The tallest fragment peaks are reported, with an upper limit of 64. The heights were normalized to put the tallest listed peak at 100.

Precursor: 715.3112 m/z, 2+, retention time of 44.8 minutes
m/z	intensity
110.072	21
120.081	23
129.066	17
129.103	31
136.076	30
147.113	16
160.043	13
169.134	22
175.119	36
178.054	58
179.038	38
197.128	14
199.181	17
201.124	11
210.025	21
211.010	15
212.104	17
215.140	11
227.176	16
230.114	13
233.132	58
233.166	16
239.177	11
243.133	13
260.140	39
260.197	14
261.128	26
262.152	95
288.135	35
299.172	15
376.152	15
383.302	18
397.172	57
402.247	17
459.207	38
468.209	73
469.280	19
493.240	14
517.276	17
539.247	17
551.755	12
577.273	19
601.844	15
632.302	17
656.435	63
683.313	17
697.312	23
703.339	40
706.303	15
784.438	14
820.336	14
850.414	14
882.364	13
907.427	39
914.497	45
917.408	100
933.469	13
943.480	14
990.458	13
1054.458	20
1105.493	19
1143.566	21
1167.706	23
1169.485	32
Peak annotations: 175.12 y(1); 402.25 y(3); 517.28 y(4); 632.30 y(5); 703.34 y(6); 850.41 y(7); 907.43 y(8); 1054.46 y(9); 1169.49 y(10); 261.13 b(2); 376.15 b(3); 1105.49 y(10)-64; 197.13 b(2)-64; 233.13 a(2); 683.31 parent-64(2+); 706.30 parent-18(2+); 120.08 immonium F
Possible sequences:
1) M(+15.99)LDM(+15.99)GFADDVQR, probability 0.99
Modifications: oxidation on M1 and oxidation on M4; Calculated mass: 1428.6014 Da; Bonds covered: 9 of 11; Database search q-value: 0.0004; Neutral mass: 1428.608 Da

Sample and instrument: Proteins were subjected to digestion with trypsin. Fragmentation by HCD; spectra measured on Q Exactive.